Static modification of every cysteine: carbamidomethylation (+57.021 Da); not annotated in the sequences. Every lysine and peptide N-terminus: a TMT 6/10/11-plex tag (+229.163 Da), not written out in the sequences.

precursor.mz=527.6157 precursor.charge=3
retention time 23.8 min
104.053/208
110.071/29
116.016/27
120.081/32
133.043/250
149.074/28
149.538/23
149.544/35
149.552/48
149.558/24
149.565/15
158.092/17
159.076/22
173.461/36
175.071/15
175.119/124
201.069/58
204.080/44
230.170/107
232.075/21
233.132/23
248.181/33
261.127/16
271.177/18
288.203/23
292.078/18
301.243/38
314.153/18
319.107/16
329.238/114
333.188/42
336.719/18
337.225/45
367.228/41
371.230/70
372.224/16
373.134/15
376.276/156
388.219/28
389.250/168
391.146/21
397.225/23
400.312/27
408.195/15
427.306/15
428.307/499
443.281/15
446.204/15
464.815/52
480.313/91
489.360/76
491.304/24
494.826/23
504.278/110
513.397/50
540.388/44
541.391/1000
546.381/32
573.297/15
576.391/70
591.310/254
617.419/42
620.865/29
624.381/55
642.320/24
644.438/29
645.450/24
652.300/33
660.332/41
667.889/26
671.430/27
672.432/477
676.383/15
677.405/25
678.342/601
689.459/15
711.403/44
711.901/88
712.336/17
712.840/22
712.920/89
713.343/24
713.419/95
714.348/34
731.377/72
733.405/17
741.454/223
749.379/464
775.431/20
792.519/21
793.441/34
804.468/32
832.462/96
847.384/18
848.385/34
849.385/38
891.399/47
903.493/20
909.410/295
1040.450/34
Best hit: VVIMCASSDTIR - 99%
Modifications: only the fixed ones; Chemical formula: C63[13C]4H118N17[15N]O21S2; Calculated mass: 1579.8265 Da; Precursor mass error: -0.8 ppm; Explained intensity: 68%; Cleavages seen: 11 of 11; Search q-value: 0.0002; Source protein: Atrial natriuretic peptide receptor 3 (NPR3, P17342); Residues: 257-268; Precursor neutral mass: 1579.825 Da; Order taken from the database: none
Fragment matches:
175.119: y1 +R
288.203: y2 +I
389.250: y3 +T
504.278: y4 +D
591.310: y5 +S
678.342: y6 +S
749.379: y7 +A
909.410: y8 +C
1040.450: y9 +M
329.238: b1 +V
428.307: b2 +V
541.391: b3 +I
672.432: b4 +M
832.462: b5 +C
903.493: b6 +A
158.092: y1-NH3
271.177: y2-NH3
372.224: y3-NH3
573.297: y5-H2O
660.332: y6-H2O
891.399: y8-H2O
446.204: y8-H2O²⁺
301.243: a1
400.312: a2
513.397: a3
644.438: a4
804.468: a5
159.076: internal AS
175.071: internal SS
204.080: internal CA-CO
232.075: internal CA
292.078: internal MC
319.107: internal CAS
391.146: internal SSDT
104.053: M immonium
133.043: C(cam) immonium
230.170: intact tag

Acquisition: The sample under study is from Homo sapiens. Conditions of this sample: material: sperm from semen; clinical group: normal. Proteins were subjected to digestion with trypsin. Instrument used: Orbitrap Fusion. Fragmentation used: HCD.